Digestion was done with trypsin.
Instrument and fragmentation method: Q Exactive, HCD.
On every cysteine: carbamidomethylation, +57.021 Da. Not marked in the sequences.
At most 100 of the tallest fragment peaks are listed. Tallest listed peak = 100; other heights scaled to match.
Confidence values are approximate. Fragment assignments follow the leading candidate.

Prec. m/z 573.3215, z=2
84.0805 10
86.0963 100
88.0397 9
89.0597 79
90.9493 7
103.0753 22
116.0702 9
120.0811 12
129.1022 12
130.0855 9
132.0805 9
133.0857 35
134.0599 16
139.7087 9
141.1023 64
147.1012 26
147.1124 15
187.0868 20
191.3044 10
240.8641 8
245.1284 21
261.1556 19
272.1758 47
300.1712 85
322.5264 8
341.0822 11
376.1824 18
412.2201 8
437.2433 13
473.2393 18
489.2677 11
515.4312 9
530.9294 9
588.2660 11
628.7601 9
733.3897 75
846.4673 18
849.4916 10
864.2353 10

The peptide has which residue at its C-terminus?
Lysine, written K.

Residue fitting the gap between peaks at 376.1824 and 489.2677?
A gap of 113.0853 fits leucine or isoleucine (L/I), residue mass 113.0841.

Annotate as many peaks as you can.
147.1124 is y1 | 261.1556 is y2 | 376.1824 is y3 | 489.2677 is y4 | 733.3897 is y6 | 846.4673 is y7 | 300.1712 is b2 | 129.1022 is y1-18 | 130.0855 is y1-17 | 272.1758 is a2 | 245.1284 is int PF | 473.2393 is int PFLD | 84.0805 is imm(K-17) | 86.0963 is imm(L/I) | 88.0397 is imm(D) | 120.0811 is imm(F)

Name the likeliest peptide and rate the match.
IWIPFLDNK (0.99)

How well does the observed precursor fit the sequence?
Expected m/z 573.3213; deviation +0.3 ppm.

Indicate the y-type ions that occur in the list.
y1, y2, y3, y4, y6 and y7.